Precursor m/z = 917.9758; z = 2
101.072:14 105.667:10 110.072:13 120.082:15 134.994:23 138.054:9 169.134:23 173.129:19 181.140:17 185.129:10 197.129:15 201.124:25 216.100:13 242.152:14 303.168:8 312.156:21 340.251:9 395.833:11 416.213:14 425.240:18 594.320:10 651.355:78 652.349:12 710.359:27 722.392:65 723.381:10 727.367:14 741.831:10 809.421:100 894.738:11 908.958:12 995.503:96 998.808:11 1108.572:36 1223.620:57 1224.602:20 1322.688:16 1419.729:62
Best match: VTTNPVDLWSAPSSQAR(+6) 0.99
Elemental formula: C73[13C]6H125N23O27 | Theoretical neutral mass: 1833.9317 Da | Precursor error: +2.9 ppm | Intensity explained: 79% | Bond coverage: 10 of 16 | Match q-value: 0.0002 | Species: Homo sapiens | Neutral mass: 1833.937 Da
Annotation: 101.07 (immonium Q) | 169.13 (int PV-CO) | 173.13 (a2) | 181.14 (y1) | 197.13 (int PV) | 201.12 (b2) | 216.10 (int TN) | 312.16 (int PVD) | 416.21 (b4) | 425.24 (int PVDL) | 594.32 (b6-H2O) | 651.36 (y6) | 710.36 (y13(2+)) | 722.39 (y7) | 727.37 (b7) | 809.42 (y8) | 908.96 (precursor-H2O(2+)) | 995.50 (y9) | 1108.57 (y10) | 1223.62 (y11) | 1322.69 (y12) | 1419.73 (y13)

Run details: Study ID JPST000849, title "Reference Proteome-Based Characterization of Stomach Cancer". The sample originates from Homo sapiens. Sample conditions: strain: SNU-16; material: cells; health: stomach cancer; fraction: fraction 6. Proteins were subjected to digestion with trypsin. Spectra from Q Exactive, fragmentation method HCD.